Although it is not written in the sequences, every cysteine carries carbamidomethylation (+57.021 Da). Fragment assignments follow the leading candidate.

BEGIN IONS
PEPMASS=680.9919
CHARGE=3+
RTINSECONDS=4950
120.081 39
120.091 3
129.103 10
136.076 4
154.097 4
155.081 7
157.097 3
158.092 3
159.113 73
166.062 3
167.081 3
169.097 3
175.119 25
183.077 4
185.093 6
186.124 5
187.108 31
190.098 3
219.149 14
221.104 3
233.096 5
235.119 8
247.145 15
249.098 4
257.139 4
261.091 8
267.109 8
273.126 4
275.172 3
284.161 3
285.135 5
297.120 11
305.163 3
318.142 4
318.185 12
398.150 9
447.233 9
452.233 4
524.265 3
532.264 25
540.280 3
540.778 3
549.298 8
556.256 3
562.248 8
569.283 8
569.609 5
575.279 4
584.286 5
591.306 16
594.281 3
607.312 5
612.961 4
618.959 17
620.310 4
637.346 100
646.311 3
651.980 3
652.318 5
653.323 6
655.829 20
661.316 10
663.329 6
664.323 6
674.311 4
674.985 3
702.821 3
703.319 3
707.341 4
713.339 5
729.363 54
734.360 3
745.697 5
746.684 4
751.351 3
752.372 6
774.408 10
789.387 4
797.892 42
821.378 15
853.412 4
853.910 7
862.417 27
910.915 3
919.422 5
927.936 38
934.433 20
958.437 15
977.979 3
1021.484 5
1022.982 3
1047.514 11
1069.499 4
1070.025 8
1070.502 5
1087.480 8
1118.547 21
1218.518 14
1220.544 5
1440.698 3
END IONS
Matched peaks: 175.119 (y1), 637.346 (y5), 752.372 (y6), 540.778 (y9(2+)), 591.306 (y10(2+)), 655.829 (y11(2+)), 729.363 (y12(2+)), 797.892 (y13(2+)), 862.417 (y14(2+)), 575.279 (y14(3+)), 927.936 (y15(2+)), 618.959 (y15(3+)), 651.980 (y16(3+)), 187.108 (b2), 702.821 (b12(2+)), 751.351 (b13(2+)), 158.092 (y1-17), 305.163 (y2-17), 452.233 (y3-17), 734.360 (y6-18), 532.264 (y9-17(2+)), 1440.698 (y12-17), 789.387 (y13-17(2+)), 853.412 (y14-18(2+)), 853.910 (y14-17(2+)), 919.422 (y15-17(2+)), 169.097 (b2-18), 159.113 (a2), 674.985 (p-18(3+)), 233.096 (ME-28 internal), 249.098 (EH-18 internal), 257.139 (HF-28 internal), 261.091 (ME internal), 267.109 (EH internal), 285.135 (HF internal), 398.150 (MEH internal), 120.081 (Imm-F), 652.318 (y16(3+) iso1), 703.319 (b12(2+) iso1)
Candidate sequences: {"SVMEHFETATRDPAFFR": 0.99}
Elemental formula: C91H133N25O27S; Precursor mass error: +0.7 ppm; Matched intensity: 61%; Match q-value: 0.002; Neutral mass: 2039.954 Da; Cleavage: one end was not made by the enzyme; Order not fixed by the main ion series: A9-R11, A14-F16

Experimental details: Digest: trypsin. MS instrument: Q Exactive HF.